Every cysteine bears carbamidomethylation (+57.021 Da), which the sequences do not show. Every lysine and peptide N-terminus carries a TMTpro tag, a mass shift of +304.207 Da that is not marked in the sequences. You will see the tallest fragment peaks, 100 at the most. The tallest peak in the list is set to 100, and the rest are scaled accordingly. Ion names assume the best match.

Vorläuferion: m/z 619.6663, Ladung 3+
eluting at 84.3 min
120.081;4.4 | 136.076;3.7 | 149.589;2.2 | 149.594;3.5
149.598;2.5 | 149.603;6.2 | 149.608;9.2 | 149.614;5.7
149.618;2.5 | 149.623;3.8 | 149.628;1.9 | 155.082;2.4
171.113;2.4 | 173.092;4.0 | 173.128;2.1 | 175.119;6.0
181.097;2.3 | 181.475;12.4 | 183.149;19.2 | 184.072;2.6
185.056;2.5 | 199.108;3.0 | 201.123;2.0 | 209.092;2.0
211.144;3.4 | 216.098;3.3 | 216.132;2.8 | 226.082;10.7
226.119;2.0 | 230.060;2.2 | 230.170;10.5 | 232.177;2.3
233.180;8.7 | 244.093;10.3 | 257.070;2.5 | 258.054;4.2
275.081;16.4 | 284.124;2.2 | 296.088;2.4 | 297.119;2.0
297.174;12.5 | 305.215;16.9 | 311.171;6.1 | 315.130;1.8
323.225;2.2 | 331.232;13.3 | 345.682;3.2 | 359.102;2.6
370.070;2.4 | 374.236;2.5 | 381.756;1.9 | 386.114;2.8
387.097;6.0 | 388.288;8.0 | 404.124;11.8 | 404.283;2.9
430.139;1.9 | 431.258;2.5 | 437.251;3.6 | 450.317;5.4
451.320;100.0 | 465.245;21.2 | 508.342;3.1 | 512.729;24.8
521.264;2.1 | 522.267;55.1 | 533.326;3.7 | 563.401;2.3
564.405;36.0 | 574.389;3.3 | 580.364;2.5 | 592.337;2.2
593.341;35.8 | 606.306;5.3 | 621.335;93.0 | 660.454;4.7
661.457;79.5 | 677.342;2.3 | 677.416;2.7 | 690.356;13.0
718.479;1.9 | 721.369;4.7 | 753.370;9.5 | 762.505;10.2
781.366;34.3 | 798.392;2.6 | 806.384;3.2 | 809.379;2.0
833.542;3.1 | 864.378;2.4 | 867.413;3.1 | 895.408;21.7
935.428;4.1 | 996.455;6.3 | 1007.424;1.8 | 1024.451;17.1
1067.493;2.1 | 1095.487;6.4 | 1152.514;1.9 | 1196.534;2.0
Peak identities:
- y(1) +K, 451.320
- y(2) +I, 564.405
- y(3) +P, 661.457
- y(3) 2+, 331.232
- y(4) +T, 762.505
- y(4) 2+, 381.756
- y(5) +A, 833.542
- b(1) +C, 465.245
- b(2) +G, 522.267
- b(3) +V, 621.335
- b(4) +C, 781.366
- b(5) +N, 895.408
- b(6) +E, 1024.451
- b(7) +A, 1095.487
- b(8) +T, 1196.534
- b(6)-NH3, 1007.424
- a(1), 437.251
- a(3), 593.341
- a(4), 753.370
- a(5), 867.413
- a(6), 996.455
- a(7), 1067.493
- internal-AT-H2O, 155.082
- internal-TP-CO, 171.113
- internal-AT, 173.092
- internal-TP-H2O, 181.097
- internal-PI-CO, 183.149
- internal-TP, 199.108
- internal-PI, 211.144
- internal-NE-CO, 216.098
- internal-NE-H2O, 226.082
- internal-NE, 244.093
- internal-CN, 275.081
- internal-NEA-H2O, 297.119
- internal-NEA, 315.130
- internal-CNE-H2O, 386.114
- internal-CNE, 404.124
- tag ion, 305.215
Top candidate: CGVCNEATPIK (confidence 99%)
Precursor mass error: -0.6 ppm
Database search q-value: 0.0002
Observed mass: 1855.977 Da
Order taken from the database: none
Likely also present: DGEAEEVVTNGK (3+, m/z 619.33): y(2) 508.342, b(3) 606.306, b(4) 677.342, b(5) 806.384, b(6) 935.428

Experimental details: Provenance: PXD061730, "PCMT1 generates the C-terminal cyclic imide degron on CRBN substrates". The study covers Homo sapiens and Mus musculus. Sample details: run type: fraction series; material: hippocampus; tmt channels: wild type and Crbn knockout mice (4 each); fraction: 4. Protein cleavage by trypsin. Run on Orbitrap Eclipse, fragmented with HCD.